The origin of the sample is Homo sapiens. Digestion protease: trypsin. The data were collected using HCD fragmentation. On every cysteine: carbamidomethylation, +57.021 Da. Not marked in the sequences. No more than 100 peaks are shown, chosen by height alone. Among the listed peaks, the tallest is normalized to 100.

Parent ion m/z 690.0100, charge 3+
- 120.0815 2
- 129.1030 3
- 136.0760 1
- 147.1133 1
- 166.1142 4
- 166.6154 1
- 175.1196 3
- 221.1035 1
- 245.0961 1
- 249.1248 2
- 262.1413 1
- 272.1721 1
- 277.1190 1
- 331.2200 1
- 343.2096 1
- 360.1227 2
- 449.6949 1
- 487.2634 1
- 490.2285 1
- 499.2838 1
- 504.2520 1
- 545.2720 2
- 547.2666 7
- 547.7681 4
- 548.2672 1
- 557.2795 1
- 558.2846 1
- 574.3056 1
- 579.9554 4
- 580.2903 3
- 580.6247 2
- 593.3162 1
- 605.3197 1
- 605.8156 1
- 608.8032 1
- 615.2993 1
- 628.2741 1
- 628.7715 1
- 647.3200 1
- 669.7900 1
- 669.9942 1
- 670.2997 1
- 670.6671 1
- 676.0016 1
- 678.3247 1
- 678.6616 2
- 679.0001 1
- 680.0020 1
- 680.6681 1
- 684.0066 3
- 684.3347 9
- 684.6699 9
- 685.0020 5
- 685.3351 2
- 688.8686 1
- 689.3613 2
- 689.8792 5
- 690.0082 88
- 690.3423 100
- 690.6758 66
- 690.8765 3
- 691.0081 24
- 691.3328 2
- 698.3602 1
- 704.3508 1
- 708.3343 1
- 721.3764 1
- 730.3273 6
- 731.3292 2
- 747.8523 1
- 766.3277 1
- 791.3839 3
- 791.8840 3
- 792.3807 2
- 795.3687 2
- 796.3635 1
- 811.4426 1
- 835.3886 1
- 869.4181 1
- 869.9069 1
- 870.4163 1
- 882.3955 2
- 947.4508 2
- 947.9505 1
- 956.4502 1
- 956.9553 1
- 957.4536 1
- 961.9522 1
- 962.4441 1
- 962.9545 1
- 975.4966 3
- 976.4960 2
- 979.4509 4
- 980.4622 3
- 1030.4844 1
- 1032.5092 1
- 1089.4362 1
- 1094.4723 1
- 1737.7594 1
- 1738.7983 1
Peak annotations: 175.1196 -> y1 +R, 331.2200 -> y2 +R, 166.1142 -> y2^2, 574.3056 -> y5 +GGE, 721.3764 -> y6 +F, 547.2666 -> y10^2, 791.3839 -> y14^2, 869.4181 -> y15^2 +R, 579.9554 -> y15^3, 487.2634 -> b4, 975.4966 -> b8, 1032.5092 -> b9 +G, 608.8032 -> b11^2 +PS, 747.8523 -> b13^2 +MF, 1737.7594 -> b16 +GGE, 947.4508 -> b17^2 +R, 499.2838 -> y4-H2O, 557.2795 -> y5-NH3, 704.3508 -> y6-NH3, 835.3886 -> y7-NH3, 961.9522 -> y17-NH3^2, 684.0066 -> precursor-H2O^3, 684.3347 -> precursor-NH3^3, 690.0082 -> precursor^3, 120.0815 -> imm F, 136.0760 -> imm Y, 166.6154 -> y2^2 13C, 547.7681 -> y10^2 13C, 548.2672 -> y10^2 13C2, 558.2846 -> y5-NH3 13C, 580.2903 -> y15^3 13C, 580.6247 -> y15^3 13C2, 684.6699 -> precursor-NH3^3 13C, 685.0020 -> precursor-NH3^3 13C2, 685.3351 -> precursor-NH3^3 13C3, 690.3423 -> precursor^3 13C, 690.6758 -> precursor^3 13C2, 691.0081 -> precursor^3 13C3, 791.8840 -> y14^2 13C, 792.3807 -> y14^2 13C2, 947.9505 -> b17^2 13C, 976.4960 -> b8 13C
Best candidate: KSDRPVYEGPSMFGGERR [firm, 99%]
Formula: C88H138N28O28S; Protein: YLP motif-containing protein 1 (YLPM1, P49750); Protein positions: 1769-1786; Order taken from the database: K1-D3, P5-E8, P10-S11, G14-E16